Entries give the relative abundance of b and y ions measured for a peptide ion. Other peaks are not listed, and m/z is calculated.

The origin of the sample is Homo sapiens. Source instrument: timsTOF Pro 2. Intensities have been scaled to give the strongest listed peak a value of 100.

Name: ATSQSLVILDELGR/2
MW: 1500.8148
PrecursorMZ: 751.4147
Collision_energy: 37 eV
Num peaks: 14
260.1241 85 b3
388.1827 64 b4
474.2671 90 y4
475.2147 77 b5
588.2988 30 b6
589.2940 53 y5
687.3672 37 b7
702.3781 100 y6
800.4512 40 b8
815.4622 38 y7
913.5353 50 b9
914.5306 66 y8
1027.6146 31 y9
1114.6466 46 y10

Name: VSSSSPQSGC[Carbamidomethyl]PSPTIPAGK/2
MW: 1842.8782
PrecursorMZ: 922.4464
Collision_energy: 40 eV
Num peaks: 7
372.2242 100 y4
485.3082 44 y5
817.3687 44 b9
867.4935 35 y9
977.3993 47 b10
1027.5240 48 y10
1359.5845 34 b14

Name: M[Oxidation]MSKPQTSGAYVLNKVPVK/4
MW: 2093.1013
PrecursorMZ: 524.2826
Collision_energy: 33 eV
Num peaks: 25
246.1812 44 y2
279.0832 34 b2
343.2340 100 y3
366.1152 26 b3
442.3024 54 y4
454.2043 31 b8++
482.7150 8 b9++
518.2335 47 b10++
530.3317 53 y9++
570.3973 27 y5
591.2629 44 b5
599.7652 44 b11++
649.2994 27 b12++
684.4403 44 y6
688.4008 17 y13++
719.3215 21 b6
797.5244 29 y7
800.9565 33 y15++
876.4446 20 b16++
896.5928 22 y8
964.4227 25 b9
1035.4598 41 b10
1059.6561 33 y9
1198.5231 27 b11
1274.7467 42 y12

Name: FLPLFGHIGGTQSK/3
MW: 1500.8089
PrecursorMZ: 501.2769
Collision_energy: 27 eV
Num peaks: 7
516.2671 58 y10++
572.8091 52 y11++
577.2940 100 y6
621.3355 75 y12++
690.3781 25 y7
884.4584 26 y9
1031.5269 38 y10

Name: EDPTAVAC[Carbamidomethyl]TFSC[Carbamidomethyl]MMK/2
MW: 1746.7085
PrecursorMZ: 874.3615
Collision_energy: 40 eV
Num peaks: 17
245.0768 37 b2
342.1296 52 b3
409.1938 33 y3
443.1772 32 b4
514.2144 70 b5
569.2244 38 y4
613.2828 100 b6
656.2565 22 y5
684.3199 72 b7
803.3249 36 y6
904.3726 42 y7
945.3983 19 b9
1064.4032 36 y8
1135.4403 26 y9
1234.5087 16 y10
1305.5458 37 y11
1339.5293 15 b12

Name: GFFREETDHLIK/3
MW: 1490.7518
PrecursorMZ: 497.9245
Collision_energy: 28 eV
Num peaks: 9
373.2809 46 y3
510.3398 31 y4
560.2463 58 b9++
616.7884 54 b10++
625.3668 29 y5
637.3093 37 b5
644.3383 100 y10++
726.4145 42 y6
982.4265 36 b8

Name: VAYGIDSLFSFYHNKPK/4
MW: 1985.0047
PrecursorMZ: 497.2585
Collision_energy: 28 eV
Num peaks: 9
391.1976 38 b4
486.3035 87 y4
504.2816 57 b5
510.7667 94 y8++
584.3009 100 y9++
619.3086 39 b6
623.3624 81 y5
786.4257 69 y6
1020.5261 69 y8

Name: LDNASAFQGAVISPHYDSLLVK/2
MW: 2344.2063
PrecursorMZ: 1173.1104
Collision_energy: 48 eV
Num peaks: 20
343.1612 51 b3
501.2303 36 b5
559.3813 29 y5
572.2675 100 b6
674.4083 14 y6
719.3359 45 b7
837.4716 26 y7
847.3945 28 b8
904.4159 21 b9
974.5306 36 y8
975.4531 36 b10
1071.5834 45 y9
1074.5215 31 b11
1158.6154 15 y10
1187.6055 59 b12
1271.6995 32 y11
1274.6376 38 b13
1370.7678 35 y12
1441.8049 32 y13
1498.8264 25 y14

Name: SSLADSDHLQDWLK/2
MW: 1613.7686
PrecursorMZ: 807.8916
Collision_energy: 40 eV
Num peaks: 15
260.1969 74 y2
359.1925 68 b4
446.2762 100 y3
474.2195 53 b5
561.3031 66 y4
676.2784 54 b7
689.3617 65 y5
813.3373 72 b8
926.4214 34 b9
939.5047 72 y7
1054.4800 63 b10
1169.5070 37 b11
1256.5906 92 y10
1327.6277 35 y11
1468.6703 72 b13

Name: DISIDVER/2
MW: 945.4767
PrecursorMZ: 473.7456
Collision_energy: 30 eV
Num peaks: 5
316.1503 58 b3
403.2299 64 y3
518.2569 100 y4
631.3409 98 y5
718.3730 77 y6

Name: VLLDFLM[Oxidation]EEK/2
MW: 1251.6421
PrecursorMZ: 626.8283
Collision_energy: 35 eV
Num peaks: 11
326.2438 55 b3
405.1980 86 y3
441.2708 43 b4
552.2334 49 y4
588.3392 79 b5
665.3174 70 y5
812.3859 74 y6
927.4128 63 y7
977.5012 25 b8
1040.4968 100 y8
1153.5809 47 y9

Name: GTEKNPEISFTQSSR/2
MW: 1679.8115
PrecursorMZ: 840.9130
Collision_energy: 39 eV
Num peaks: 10
349.1830 40 y3
416.2140 37 b4
530.2569 100 b5
578.2892 17 y5
627.3097 39 b6
812.3897 23 y7
869.4363 13 b8
925.4738 9 y8
1151.5691 29 y10
1265.6121 31 y11

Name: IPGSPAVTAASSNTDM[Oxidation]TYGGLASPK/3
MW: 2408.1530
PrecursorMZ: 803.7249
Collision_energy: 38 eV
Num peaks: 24
331.1976 57 y3
355.1976 33 b4
402.2347 27 y4
520.7577 46 y10++
572.3402 31 y6
578.2712 45 y11++
622.3559 35 b7
628.7950 54 y12++
629.3617 100 y7
723.4036 49 b8
792.4250 47 y8
794.4407 31 b9
843.8856 47 y17++
865.4778 15 b10
893.4727 29 y9
952.5098 25 b11
1039.5419 29 b12
1040.5081 18 y10
1153.5848 24 b13
1155.5350 32 y11
1254.6324 25 b14
1256.5828 38 y12
1370.6256 14 y13
1544.6897 11 y15

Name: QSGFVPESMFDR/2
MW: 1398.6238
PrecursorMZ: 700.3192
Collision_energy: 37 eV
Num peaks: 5
420.1878 100 b4
655.2868 34 y5
881.3822 74 y7
980.4506 58 y8
1184.5405 66 y10